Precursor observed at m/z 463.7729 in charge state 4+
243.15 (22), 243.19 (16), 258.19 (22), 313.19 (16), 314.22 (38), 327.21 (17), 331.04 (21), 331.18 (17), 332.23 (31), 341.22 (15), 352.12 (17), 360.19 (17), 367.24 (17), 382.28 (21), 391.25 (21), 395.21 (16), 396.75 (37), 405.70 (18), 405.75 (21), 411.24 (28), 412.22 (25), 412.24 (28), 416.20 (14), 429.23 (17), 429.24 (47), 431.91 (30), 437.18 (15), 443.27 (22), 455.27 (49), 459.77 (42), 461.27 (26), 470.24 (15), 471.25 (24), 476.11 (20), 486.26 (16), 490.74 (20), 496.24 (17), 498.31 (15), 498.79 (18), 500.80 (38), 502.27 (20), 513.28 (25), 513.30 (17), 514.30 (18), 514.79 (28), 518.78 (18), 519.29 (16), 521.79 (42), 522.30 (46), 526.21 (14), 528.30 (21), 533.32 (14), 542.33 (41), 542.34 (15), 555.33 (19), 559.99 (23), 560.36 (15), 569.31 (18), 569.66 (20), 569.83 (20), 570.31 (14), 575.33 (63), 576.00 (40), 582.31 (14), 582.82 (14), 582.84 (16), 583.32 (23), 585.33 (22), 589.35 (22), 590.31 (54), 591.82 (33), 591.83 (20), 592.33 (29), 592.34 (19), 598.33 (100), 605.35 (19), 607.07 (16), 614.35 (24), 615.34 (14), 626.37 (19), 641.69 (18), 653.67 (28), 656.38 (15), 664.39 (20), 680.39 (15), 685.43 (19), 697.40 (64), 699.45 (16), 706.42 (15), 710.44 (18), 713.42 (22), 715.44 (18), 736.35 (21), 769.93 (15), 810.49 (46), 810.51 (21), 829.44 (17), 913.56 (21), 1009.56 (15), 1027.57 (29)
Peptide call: KGKDIKGVSEIVHEGKK
Probability correct: 0.99
Modified residues: none
Calculated monoisotopic mass: 1851.0578 Da
Mass error: +2.5 ppm
Intensity explained: 35%
Source protein: Fatty acid-binding protein, liver (Fabp1, P12710)
Protein positions: 31-47
Protein's organism: Mus musculus
Neutral mass: 1851.062 Da
Order not shown by the fragments: G2-K3, G7-S9, G15-K16
Assignments:
  598.33 y5
  697.40 y6
  575.33 y16+++
  429.24 b4
  810.49 y7
  521.79 b10++
  542.33 b5
  314.22 b3
  396.75 y7-H2O++
  332.23 y3
  592.33 y11++ isotope
  411.24 b4-H2O
  461.27 y4
  513.28 b10-NH3++
  412.22 b4-NH3
  583.32 y11-NH3++
  913.56 b9
  405.75 y7++
  591.83 y11++
  569.83 b11-NH3++
  569.31 b16+++
  327.21 b6-NH3++
  429.23 int. VSEI
  769.93 y14++
  680.39 y6-NH3
  582.82 y11-H2O++

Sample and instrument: Source organism: Mus musculus. Sample conditions: material: liver; extract: endogenous peptide extract. Protease digestion: not performed. The data come from timsTOF HT.